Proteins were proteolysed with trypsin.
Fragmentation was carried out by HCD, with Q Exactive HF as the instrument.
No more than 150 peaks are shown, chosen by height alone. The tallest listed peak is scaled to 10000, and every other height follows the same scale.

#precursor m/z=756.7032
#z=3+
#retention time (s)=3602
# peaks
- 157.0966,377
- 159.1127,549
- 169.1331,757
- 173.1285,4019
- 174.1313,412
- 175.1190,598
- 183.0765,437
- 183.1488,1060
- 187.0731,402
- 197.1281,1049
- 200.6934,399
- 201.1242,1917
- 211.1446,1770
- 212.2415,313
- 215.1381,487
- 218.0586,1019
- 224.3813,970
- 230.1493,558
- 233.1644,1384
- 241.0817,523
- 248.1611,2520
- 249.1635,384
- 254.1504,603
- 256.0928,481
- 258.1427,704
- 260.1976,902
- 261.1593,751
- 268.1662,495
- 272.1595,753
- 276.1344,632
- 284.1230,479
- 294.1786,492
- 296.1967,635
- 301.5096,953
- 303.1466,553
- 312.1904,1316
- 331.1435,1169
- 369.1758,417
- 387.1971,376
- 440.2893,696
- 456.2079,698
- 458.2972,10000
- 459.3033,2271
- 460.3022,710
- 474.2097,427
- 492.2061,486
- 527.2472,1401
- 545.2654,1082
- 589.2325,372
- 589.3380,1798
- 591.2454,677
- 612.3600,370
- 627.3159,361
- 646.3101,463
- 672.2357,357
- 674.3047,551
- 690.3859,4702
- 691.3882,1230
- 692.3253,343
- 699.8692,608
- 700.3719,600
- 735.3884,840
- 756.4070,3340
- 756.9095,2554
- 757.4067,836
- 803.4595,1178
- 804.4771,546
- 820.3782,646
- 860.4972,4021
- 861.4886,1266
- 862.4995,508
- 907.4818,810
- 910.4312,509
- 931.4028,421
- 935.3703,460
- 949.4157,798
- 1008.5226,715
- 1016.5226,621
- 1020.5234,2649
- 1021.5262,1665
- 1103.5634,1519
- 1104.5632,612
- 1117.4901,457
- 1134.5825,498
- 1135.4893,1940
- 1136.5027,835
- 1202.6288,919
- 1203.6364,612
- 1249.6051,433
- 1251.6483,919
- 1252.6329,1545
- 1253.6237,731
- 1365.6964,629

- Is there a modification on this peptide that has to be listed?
  Yes, list carbamidomethylation on C13.

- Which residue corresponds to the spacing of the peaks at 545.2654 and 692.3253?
  With a residue mass of 147.0684, phenylalanine (F) matches the gap of 147.0599.

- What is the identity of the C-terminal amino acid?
  K = lysine.

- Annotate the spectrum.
  y2 +TK at 248.1611 | y4 +PI at 458.2972 | y5 +M at 589.3380 | y6 +T at 690.3859 | y7 +I at 803.4595 | y8 +G at 860.4972 | y9 +C(+57.02) at 1020.5234 | b2 +SI at 201.1242 | b3 +G at 258.1427 | b6 +TDA at 545.2654 | b7 +F at 692.3253 | b8 +Q at 820.3782 | b9 +E at 949.4157 | b11 +AD at 1135.4893 | y4-18 at 440.2893 | b5-18 at 456.2079 | b6-18 at 527.2472 | b7-18 at 674.3047 | b9-18 at 931.4028 | b11-18 at 1117.4901 | a2 at 173.1285 | a3 at 230.1493 | int(PI-28) at 183.1488 | int(DA) at 187.0731 | int(IT-18) at 197.1281 | int(PI) at 211.1446 | int(IT) at 215.1381 | int(C(+57.02)G) at 218.0586 | int(IGT-18) at 254.1504 | int(IGT) at 272.1595 | int(FQ) at 276.1344 | int(PIT-18) at 294.1786 | int(PIT) at 312.1904 | int(IC(+57.02)G) at 331.1435 | a2 iso1 at 174.1313 | y2 iso1 at 249.1635 | y4 iso1 at 459.3033 | y4 iso2 at 460.3022 | y6 iso1 at 691.3882 | y9 iso1 at 1021.5262 | b11 iso1 at 1136.5027

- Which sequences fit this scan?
  SIGTDAFQEADIC(+57.02)GITMPITK, 0.99